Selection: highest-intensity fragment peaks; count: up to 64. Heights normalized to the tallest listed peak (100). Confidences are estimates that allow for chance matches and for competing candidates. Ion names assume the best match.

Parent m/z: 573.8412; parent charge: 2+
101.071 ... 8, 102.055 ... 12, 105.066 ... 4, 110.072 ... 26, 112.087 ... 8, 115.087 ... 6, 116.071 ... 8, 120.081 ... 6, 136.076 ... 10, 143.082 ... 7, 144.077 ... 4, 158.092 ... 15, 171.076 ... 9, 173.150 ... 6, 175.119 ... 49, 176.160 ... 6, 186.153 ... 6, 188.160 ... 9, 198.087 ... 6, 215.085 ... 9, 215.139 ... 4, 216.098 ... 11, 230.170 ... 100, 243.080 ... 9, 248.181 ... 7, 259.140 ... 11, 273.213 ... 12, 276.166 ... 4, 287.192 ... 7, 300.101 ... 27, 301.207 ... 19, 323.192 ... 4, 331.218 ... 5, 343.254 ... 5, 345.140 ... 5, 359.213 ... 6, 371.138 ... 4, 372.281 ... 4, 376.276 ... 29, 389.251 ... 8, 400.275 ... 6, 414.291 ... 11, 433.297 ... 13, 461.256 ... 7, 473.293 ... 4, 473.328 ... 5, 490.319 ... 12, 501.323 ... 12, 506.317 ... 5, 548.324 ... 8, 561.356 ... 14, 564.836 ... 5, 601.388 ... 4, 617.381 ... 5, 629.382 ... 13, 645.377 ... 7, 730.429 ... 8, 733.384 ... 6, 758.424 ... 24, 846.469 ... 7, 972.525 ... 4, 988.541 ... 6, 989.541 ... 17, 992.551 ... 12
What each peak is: 175.119 [y1] | 276.166 [y2] | 389.251 [y3] | 733.384 [y6] | 846.469 [y7] | 301.207 [b1] | 414.291 [b2] | 501.323 [b3] | 629.382 [b4] | 758.424 [b5] | 158.092 [y1-NH3] | 259.140 [y2-NH3] | 273.213 [a1] | 473.328 [a3] | 601.388 [a4] | 730.429 [a5] | 564.836 [parent-H2O 2+] | 345.140 [int(SQE)] | 101.071 [immonium Q] | 102.055 [immonium E] | 112.087 [immonium R-NH3] | 230.170 [cleaved tag]
Leading candidate: [TMT6plex]-ALSQEITR
Assignment confidence: probable
Modified residues: a TMT 6/10/11-plex tag on the N-terminus; Mass error: +6.2 ppm; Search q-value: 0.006; Source protein: Cytokine-like protein 1 (CYTL1, Q9NRR1); Location: 33-40; Precursor neutral mass: 1145.668 Da

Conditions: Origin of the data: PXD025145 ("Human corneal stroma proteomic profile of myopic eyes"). Sample from Homo sapiens. Sample conditions: run type: fraction series; material: corneal stroma tissue (surgical lenticule); clinical group: myopia; tmt channels: low myopia (3 pools) and high myopia (3 pools); fraction: fraction 5. Enzyme: trypsin. The spectra come from Q Exactive, and fragmentation was by HCD.